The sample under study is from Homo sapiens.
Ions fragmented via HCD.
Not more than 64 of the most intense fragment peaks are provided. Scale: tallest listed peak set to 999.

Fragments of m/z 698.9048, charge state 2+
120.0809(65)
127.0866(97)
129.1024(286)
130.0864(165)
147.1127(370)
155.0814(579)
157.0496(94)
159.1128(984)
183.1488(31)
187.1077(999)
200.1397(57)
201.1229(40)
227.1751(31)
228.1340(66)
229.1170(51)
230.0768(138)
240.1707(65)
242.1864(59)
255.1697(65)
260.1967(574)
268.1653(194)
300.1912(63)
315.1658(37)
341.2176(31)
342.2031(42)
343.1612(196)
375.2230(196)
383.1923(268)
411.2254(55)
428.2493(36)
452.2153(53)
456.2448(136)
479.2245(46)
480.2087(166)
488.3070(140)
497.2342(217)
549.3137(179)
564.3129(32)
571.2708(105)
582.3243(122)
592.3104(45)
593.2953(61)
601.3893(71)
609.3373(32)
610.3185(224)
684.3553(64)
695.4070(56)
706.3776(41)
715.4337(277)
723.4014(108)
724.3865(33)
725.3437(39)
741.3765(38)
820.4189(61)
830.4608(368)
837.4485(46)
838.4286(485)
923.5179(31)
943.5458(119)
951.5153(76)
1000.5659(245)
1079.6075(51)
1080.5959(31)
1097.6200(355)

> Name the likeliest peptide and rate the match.
SVIPGLN(+0.98)NIIDIK
Estimated probability: 0.98
Other possibilities: none found

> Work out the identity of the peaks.
y1 at 147.1127; y2 at 260.1967; y3 at 375.2230; y4 at 488.3070; y5 at 601.3893; y6 at 715.4337; y7 at 830.4608; y8 at 943.5458; y9 at 1000.5659; y10 at 1097.6200; y10^2 at 549.3137; b2 at 187.1077; b3 at 300.1912; y1-H2O at 129.1024; y1-NH3 at 130.0864; y2-H2O at 242.1864; y10-H2O at 1079.6075; y10-NH3 at 1080.5959; a2 at 159.1128; int(PG-CO) at 127.0866; int(PG) at 155.0814; int(NI-CO) at 200.1397; int(LN(+0.98)-CO) at 201.1229; int(II) at 227.1751; int(NI) at 228.1340; int(LN(+0.98)) at 229.1170; int(N(+0.98)N) at 230.0768; int(IPG) at 268.1653; int(NII) at 341.2176; int(IID) at 342.2031; int(LN(+0.98)N) at 343.1612; int(PGLN(+0.98)) at 383.1923; int(LN(+0.98)NI) at 456.2448; int(PGLN(+0.98)N) at 497.2342; int(PGLN(+0.98)NI) at 610.3185

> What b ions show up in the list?
b2 and b3.

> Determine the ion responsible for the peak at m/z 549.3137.
m/z 549.3137 is y10^2: the last 10 residues (PGLNNIIDIK), charge 2+.

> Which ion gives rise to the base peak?
At m/z 187.1077 the ion is b2, which denotes the first 2 residues (SV), charge 1+.